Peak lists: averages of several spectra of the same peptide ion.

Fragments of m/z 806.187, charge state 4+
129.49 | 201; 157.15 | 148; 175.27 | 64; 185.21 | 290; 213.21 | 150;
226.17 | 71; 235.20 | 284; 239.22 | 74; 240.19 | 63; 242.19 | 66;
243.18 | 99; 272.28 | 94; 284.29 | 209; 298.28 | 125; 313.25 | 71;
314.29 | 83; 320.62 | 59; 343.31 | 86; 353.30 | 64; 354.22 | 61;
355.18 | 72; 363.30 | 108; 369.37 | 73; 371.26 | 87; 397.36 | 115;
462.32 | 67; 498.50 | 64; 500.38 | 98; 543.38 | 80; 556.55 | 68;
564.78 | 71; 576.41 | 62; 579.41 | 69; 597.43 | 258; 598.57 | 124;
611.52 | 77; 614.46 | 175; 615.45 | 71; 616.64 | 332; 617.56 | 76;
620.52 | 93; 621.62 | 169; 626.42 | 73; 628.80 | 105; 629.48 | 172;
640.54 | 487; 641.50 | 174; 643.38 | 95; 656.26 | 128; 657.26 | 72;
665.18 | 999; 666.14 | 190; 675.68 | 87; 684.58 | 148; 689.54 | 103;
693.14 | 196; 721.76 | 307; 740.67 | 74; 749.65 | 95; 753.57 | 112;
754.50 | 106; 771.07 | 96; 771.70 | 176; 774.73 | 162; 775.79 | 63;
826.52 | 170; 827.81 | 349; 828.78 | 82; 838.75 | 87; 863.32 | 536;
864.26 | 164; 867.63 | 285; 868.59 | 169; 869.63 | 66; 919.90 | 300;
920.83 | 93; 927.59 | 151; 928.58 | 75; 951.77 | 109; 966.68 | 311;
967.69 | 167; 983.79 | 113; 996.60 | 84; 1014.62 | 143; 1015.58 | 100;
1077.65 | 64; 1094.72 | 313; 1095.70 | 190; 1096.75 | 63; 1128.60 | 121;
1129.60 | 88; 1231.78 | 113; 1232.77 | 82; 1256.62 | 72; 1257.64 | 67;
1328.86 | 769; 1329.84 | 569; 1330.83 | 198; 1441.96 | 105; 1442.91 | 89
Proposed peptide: KLEENPDTSNQQLALVLPHQVNLPSLAPR (99%)
Modifications: none; Explained intensity: 63%; Residues whose order the peaks leave open: K1-L2, P6-D7, S25-L26
Assignments:
665.18	y12++
1328.86	y12
1329.84	y12 iso1
863.32	y16++
640.54	y6
827.81	y15++
616.64	y11++
1094.72	y10
966.68	y9
721.76	y13++
919.90	y17++
867.63	y8
597.43	b5-NH3
693.14	b12++ or y19-H2O+++
1095.70	y10 iso1
614.46	b5
641.50	y6 iso1
826.52	b7
868.59	y8 iso1
967.69	y9 iso1
927.59	b8
1014.62	b9
598.57	b5-NH3 iso1
1128.60	b10
1231.78	y11
983.79	y18++
753.57	y7
628.80	b11++
1441.96	y13
1015.58	b9 iso1
500.38	b4
771.07	y14++
749.65	b13++
272.28	y2
1442.91	y13 iso1
1129.60	b10 iso1
371.26	b3
343.31	y3
1232.77	y11 iso1
543.38	y5
928.58	b8 iso1
1256.62	b11
564.78	b10++
615.45	b5 iso1
1257.64	b11 iso1
242.19	b2
1077.65	y10-NH3
353.30	b3-H2O
175.27	y1

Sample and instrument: The sample is from Zea mays. Fragmented using HCD. Fragments were measured at unit resolution, so match them within 0.5 m/z.